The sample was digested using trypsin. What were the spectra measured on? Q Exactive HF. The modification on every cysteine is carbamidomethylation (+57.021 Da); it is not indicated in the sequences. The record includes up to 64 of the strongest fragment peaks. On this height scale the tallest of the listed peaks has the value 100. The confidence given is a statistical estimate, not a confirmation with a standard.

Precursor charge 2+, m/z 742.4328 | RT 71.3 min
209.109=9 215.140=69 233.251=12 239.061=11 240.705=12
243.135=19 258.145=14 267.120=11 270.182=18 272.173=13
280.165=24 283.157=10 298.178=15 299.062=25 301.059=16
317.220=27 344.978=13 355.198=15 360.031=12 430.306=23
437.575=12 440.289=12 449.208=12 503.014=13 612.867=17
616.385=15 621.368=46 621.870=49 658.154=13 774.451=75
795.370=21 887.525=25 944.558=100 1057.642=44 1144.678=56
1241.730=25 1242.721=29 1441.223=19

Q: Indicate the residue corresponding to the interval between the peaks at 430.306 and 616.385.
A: The interval measures 186.079 and matches tryptophan (W), residue mass 186.079.

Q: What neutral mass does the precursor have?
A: By the relation M = (m/z − 1.00728) × 2, M is 1482.851 Da.

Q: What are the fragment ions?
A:
* 317.22 = y3
* 430.31 = y4
* 616.39 = y5
* 774.45 = y7
* 944.56 = y9
* 1057.64 = y10
* 1144.68 = y11
* 1241.73 = y12
* 621.37 = y12(2+)
* 243.14 = b2
* 215.14 = a2
* 258.15 = int(SLG)
* 280.17 = int(IPS-18)
* 298.18 = int(IPS)
* 355.20 = int(PSLG)
* 621.87 = y12(2+) isotope

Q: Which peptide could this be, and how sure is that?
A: EIPSLGLGTWLGLK
Assignment confidence: firm, 99%
Close rivals: none found